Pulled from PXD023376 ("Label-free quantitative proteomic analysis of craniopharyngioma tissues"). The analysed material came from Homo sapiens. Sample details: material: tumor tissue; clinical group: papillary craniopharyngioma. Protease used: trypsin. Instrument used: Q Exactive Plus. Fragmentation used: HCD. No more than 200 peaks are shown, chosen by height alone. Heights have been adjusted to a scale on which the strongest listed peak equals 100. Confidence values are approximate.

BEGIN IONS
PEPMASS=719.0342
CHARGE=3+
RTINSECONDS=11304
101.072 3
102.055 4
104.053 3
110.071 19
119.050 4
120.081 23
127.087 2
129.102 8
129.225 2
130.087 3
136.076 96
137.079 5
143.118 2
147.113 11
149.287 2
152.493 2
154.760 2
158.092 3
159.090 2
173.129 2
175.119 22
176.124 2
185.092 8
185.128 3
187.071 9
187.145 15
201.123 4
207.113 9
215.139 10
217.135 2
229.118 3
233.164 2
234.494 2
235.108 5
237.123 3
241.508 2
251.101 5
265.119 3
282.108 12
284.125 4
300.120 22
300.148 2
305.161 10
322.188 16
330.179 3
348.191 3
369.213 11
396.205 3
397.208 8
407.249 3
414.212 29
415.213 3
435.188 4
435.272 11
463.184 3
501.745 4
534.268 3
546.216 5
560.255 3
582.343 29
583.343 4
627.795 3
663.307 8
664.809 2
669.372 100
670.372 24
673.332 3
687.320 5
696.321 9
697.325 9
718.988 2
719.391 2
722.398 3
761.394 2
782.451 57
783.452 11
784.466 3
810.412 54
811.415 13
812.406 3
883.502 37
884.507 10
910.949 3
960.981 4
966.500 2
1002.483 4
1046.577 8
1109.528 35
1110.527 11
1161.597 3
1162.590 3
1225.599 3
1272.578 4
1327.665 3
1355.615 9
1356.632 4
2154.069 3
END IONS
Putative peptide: YLHPEGLPSDYTISFLFR, almost certain
Modified residues: none
Elemental formula: C103H147N23O28
Error: +1.0 ppm
Explained intensity: 83%
Backbone bonds with an ion: 12 of 17
Residues the ladder does not order: Y1-H3, P4-G6, P8-S9
Interpreted peaks: y5 (669.37), imm Y (136.08), y6 (782.45), b7 (810.41), y7 (883.50), b10 (1109.53), b3 (414.21), y4 (582.34), y5 iso1 (670.37), imm F (120.08), y1 (175.12), internal PSD (300.12), imm H (110.07), y2 (322.19), internal TI-CO (187.15), b7 iso1 (811.42), internal PSD-H2O (282.11), y3 (435.27), y6 iso1 (783.45), b10 iso1 (1110.53), y2-NH3 (305.16), internal TI (215.14), y7 iso1 (884.51), b6 (697.33), internal EG (187.07), internal SF-CO (207.11), b12-H2O (1355.62), internal PEGL (397.21), internal PS (185.09), y8 (1046.58), b12²⁺ (687.32), imm Y iso1 (137.08), internal SF (235.11), b11 (1272.58), internal PEG (284.13), internal IS (201.12), imm E (102.06), y4 iso1 (583.34), internal PSDY (463.18), internal ISF (348.19), y11-H2O (1327.67), y1-NH3 (158.09), internal YT-CO (237.12), y9 (1161.60), b3-H2O (396.21), internal YT (265.12), internal ISF-H2O (330.18), b3 iso1 (415.21), y11²⁺ (673.33), b11-H2O²⁺ (627.80), y1 iso1 (176.12), internal IS-CO (173.13)